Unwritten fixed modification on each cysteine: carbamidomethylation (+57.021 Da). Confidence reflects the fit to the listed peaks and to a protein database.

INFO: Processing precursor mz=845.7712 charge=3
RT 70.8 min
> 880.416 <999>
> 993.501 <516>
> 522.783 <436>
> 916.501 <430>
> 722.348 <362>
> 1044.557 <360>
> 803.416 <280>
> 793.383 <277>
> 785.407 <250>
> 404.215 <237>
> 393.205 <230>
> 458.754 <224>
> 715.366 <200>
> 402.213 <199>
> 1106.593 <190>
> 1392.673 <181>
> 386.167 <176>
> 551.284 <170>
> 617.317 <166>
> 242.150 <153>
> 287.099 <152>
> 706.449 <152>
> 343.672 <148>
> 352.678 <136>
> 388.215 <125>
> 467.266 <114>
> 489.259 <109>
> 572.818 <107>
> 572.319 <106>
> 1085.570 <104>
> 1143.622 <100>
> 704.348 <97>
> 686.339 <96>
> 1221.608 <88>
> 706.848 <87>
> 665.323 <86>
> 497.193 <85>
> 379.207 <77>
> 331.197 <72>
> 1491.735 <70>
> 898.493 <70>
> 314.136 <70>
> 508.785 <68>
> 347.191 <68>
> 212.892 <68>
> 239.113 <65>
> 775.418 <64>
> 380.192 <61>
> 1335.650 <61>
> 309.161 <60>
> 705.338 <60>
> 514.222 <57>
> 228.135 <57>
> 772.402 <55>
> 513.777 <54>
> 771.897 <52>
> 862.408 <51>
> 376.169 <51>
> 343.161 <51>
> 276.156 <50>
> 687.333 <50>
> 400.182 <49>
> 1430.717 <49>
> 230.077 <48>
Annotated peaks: y2 = 276.16; y3 = 347.19; y4 = 404.22; y5 = 551.28; y6 = 665.32; y7 = 722.35; y8 = 793.38; y9 = 880.42; y10 = 993.50; y11 = 1106.59; y12 = 1221.61; y13 = 1335.65; y14 = 1392.67; y15 = 1491.74; b2 = 239.11; b3 = 376.17; b4 = 489.26; b5 = 617.32; b5 2+ = 309.16; b6 = 704.35; b6 2+ = 352.68; b7 = 803.42; b7 2+ = 402.21; b8 = 916.50; b8 2+ = 458.75; b9 = 1044.56; b9 2+ = 522.78; b10 = 1143.62; b10 2+ = 572.32; b13 2+ = 715.37; b14 2+ = 771.90; y9-H2O = 862.41; b6-H2O = 686.34; b6-H2O 2+ = 343.67; b7-H2O = 785.41; b7-H2O 2+ = 393.21; b8-H2O = 898.49; b9-H2O 2+ = 513.78; b13-NH3 2+ = 706.85; a7 = 775.42; internal QV = 228.14; internal ND = 230.08; internal LQ = 242.15; internal GND = 287.10; internal NDL = 343.16; internal HLQ = 379.21; internal VGND = 386.17; internal GNDL = 400.18; b10 2+ M+1 = 572.82; b14 2+ M+1 = 772.40
Call: HTHLQSVLQVGNDLISAGNFGAEK [99%]
Explained intensity: 88% | Cleavages seen: 21 of 23 | Species: Dreissena polymorpha | Neutral mass: 2534.292 Da

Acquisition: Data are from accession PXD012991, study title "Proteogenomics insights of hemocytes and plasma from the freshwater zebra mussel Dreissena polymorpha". The specimen is from Dreissena polymorpha. Proteins were proteolysed with trypsin. Spectrometer: Q Exactive.